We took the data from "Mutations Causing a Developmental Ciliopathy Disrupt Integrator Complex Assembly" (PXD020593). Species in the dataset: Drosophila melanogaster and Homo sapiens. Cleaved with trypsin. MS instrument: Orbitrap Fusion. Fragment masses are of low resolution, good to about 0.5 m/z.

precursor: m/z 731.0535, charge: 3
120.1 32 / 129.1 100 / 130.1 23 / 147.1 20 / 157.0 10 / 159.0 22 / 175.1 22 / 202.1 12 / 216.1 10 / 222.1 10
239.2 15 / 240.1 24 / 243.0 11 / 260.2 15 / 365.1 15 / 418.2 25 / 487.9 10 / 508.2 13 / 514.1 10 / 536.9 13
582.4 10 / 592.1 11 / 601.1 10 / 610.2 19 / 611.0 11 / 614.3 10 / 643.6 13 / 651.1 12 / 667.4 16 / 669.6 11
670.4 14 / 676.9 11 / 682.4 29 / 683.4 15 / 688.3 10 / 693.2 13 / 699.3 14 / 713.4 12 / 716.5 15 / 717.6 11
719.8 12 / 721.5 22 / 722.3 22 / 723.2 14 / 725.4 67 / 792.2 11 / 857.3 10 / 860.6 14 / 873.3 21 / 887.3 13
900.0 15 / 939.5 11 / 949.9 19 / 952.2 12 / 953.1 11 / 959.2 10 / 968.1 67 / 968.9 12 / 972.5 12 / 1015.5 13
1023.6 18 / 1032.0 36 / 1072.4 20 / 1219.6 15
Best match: KQGGTSSLNVFGSAKPVDTAAR (prob. 0.99)
Molecular formula: C93H155N29O32
Theoretical neutral mass: 2190.1393 Da
Explained intensity: 54%
From protein: Eukaryotic initiation factor 4B (eIF4B, Q7PLL3)
Residues the ladder does not order: G4-T5, S6-N9, S13-A14, P16-D18
Ion assignments:
| m/z | ion |
|---|---|
| 120.1 | imm F |
| 129.1 | b2²⁺ |
| 157.0 | y1-H2O |
| 159.0 | y3²⁺ |
| 175.1 | y1 |
| 239.2 | b2-H2O |
| 240.1 | b2-NH3 |
| 365.1 | y7²⁺ |
| 418.2 | y4 |
| 508.2 | y10²⁺ |
| 536.9 | y11²⁺ |
| 592.1 | b18³⁺ |
| 610.2 | y12²⁺ |
| 614.3 | y6-H2O |
| 725.4 | parent-H2O³⁺ |
| 857.3 | y8 |
| 860.6 | y17²⁺ |
| 873.3 | b9 |
| 887.3 | b18²⁺ |
| 939.5 | y19²⁺ |
| 968.1 | y20²⁺ |
| 972.5 | b10 |
| 1015.5 | y10 |
| 1032.0 | y21²⁺ |
| 1072.4 | y11 |
| 1219.6 | y12 |